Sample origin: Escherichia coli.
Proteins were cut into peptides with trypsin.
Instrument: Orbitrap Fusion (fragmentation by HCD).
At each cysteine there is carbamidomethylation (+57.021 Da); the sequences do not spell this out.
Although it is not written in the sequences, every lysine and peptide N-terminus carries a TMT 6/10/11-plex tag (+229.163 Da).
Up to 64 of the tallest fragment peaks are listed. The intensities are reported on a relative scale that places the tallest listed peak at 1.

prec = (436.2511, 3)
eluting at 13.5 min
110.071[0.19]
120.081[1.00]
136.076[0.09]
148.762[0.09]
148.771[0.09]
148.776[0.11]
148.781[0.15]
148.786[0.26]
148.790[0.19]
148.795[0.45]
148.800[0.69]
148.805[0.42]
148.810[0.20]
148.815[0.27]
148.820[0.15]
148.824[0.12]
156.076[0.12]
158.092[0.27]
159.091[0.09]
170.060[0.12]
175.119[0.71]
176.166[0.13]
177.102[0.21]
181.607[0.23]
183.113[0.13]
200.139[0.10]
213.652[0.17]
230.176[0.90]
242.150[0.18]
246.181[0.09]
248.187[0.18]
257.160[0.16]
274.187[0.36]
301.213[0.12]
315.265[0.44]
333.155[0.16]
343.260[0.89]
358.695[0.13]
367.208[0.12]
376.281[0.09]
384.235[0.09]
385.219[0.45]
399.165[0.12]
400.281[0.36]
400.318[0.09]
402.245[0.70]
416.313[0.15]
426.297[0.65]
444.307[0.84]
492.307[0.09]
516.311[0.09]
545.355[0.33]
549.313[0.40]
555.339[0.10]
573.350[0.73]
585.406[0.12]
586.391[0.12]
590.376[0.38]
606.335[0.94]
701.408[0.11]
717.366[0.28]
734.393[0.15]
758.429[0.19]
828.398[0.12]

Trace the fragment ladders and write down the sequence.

Precursor m/z = 436.2511, charge = 3+, neutral mass = 1305.731 Da.

From the C-terminus, the y series, with water plus one proton (19.018) as its origin:
y1 175.119: +156.101 = R
y2 274.187: +99.068 = V
y3 402.245: +128.058 = Q
y4 549.313: +147.068 = F
y5 606.335: +57.022 = G
y6 734.393: +128.058 = Q
Delta mass, final y ion to intact peptide (MH+): 572.35 = an unassigned stretch

b series (read from the N-terminus; start 1.007, a proton):
b(n) 573.350: +572.343 = an unassigned stretch
b(n) 701.408: +128.058 = Q
b(n) 758.429: +57.021 = G

Together the steps give [572.343 Da]QGFQVR, with each open stretch written as its mass.

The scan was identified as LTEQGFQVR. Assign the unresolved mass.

(tmt)-LTE accounts for the 572.343 gap (calc. 572.337).
Whole peptide: calculated 1305.724 Da, measured 1305.731.

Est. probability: 0.99
Annotated peaks:
120.081: imm. F
158.092: y(1)-NH3
175.119: y(1)
257.160: y(2)-NH3
274.187: y(2)
333.155: internal QGF
384.235: y(3)-H2O
385.219: y(3)-NH3
402.245: y(3)
549.313: y(4)
573.350: b(3)
606.335: y(5)
701.408: b(4)
717.366: y(6)-NH3
734.393: y(6)
758.429: b(5)